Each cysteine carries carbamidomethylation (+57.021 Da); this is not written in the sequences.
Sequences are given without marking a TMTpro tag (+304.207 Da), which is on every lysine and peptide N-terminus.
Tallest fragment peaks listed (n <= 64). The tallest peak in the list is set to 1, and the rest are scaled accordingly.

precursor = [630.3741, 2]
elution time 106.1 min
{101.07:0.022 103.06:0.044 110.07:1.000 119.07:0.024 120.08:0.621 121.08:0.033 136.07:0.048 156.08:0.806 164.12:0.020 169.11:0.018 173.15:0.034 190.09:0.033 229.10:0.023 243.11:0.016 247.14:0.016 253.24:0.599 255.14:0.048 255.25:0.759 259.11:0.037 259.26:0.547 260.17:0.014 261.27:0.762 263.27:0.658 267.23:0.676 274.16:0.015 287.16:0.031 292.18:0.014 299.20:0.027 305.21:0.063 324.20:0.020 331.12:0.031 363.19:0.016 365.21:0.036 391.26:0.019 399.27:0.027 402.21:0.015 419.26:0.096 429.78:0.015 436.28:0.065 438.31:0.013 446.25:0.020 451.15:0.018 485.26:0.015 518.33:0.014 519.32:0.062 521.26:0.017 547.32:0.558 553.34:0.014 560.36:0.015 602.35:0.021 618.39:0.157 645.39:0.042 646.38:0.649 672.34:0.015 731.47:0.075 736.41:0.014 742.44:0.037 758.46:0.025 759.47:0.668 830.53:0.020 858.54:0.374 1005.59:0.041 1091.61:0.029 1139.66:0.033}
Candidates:
#1 NQVLVFVH (98%)
Mods: only the fixed ones | Formula: C53[13C]7H95N13[15N]2O14 | Theoretical neutral mass: 1258.7358 Da | Precursor error: -1.7 ppm | Explained intensity: 51% | Bond coverage: 7 of 7 | Cleavage: one end was not made by the enzyme | Order not shown by the fragments: none
Peaks accounted for: 110.07: H immonium, 120.08: F immonium, 121.08: F immonium 13C, 156.08: y1, 305.21: intact tag, 391.26: a1, 402.21: y3, 419.26: b1, 519.32: a2, 547.32: b2, 618.39: a3, 646.38: b3, 731.47: a4, 742.44: b4-NH3, 759.47: b4, 858.54: b5, 1005.59: b6

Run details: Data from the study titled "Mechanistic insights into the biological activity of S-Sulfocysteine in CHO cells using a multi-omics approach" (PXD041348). organism=Cricetulus griseus. Experimental condition: run type: fraction series; strain: CHO-K1 GS; material: cells; extract: tryptic peptides, high pH reversed-phase fraction; fraction: fraction 3. Digestion of the proteins employed trypsin. Note that the instrument was timsTOF Pro.